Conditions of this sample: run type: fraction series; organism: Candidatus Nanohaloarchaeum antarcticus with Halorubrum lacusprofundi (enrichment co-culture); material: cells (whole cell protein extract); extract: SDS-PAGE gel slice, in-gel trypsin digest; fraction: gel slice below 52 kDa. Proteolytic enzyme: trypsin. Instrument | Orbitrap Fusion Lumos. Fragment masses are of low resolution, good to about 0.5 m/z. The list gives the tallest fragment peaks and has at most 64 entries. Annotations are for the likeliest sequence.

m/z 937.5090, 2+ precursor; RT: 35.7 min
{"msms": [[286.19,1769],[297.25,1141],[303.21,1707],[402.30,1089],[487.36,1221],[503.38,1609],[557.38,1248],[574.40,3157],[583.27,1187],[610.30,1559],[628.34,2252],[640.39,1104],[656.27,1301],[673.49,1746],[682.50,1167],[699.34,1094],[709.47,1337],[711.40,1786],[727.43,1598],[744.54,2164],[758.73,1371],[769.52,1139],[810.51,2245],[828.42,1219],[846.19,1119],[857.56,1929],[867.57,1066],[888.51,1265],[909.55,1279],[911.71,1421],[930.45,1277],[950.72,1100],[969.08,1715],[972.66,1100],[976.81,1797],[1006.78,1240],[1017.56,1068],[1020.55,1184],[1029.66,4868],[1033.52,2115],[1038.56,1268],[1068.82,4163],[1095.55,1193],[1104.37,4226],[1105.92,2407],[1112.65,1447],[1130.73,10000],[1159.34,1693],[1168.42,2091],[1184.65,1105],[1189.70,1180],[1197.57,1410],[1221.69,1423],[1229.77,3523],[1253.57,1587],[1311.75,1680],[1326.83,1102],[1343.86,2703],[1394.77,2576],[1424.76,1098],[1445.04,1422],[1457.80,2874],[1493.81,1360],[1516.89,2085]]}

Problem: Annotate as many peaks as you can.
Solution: 286.19 -> b3; 303.21 -> y3; 402.30 -> y4; 503.38 -> y5; 557.38 -> y6-NH3; 574.40 -> y6; 628.34 -> b6-NH3; 673.49 -> y7; 727.43 -> b7-NH3; 744.54 -> y8; 828.42 -> b8-NH3; 857.56 -> y9; 972.66 -> y10; 1017.56 -> b10; 1029.66 -> y11; 1112.65 -> b11-H2O or y12-H2O; 1130.73 -> y12; 1184.65 -> b12-NH3; 1229.77 -> y13; 1326.83 -> y14-NH3; 1343.86 -> y14; 1457.80 -> y15

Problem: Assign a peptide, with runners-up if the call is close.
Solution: IATMNNVTGDLAVATVVGK
Match confidence: 99%